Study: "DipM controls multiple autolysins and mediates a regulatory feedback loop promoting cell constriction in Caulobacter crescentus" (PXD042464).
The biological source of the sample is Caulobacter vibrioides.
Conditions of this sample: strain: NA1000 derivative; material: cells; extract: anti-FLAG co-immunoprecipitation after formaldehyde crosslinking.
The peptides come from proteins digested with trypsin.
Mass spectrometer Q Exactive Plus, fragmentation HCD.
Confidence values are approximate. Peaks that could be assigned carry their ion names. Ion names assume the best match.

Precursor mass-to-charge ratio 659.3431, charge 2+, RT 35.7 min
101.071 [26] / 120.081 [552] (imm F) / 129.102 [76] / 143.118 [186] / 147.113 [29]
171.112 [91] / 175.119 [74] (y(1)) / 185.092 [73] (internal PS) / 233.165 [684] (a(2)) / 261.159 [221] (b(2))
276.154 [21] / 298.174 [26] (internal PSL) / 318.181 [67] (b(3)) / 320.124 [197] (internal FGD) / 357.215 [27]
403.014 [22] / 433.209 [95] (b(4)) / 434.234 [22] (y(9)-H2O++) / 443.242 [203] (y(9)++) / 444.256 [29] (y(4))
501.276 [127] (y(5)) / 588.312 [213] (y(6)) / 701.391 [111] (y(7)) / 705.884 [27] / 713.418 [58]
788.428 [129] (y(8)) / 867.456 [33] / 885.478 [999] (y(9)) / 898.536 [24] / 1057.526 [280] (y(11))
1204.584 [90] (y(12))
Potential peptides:
* IFGDPSLSGPTAR [99%]
PTMs: none; Chemical formula: C58H92N16O19; Precursor mass error: -0.6 ppm; Protein match: Xaa-pro dipeptidyl-peptidase (CCNA_02237, A0A0H3CBJ5); Residues whose order the peaks leave open: P10-A12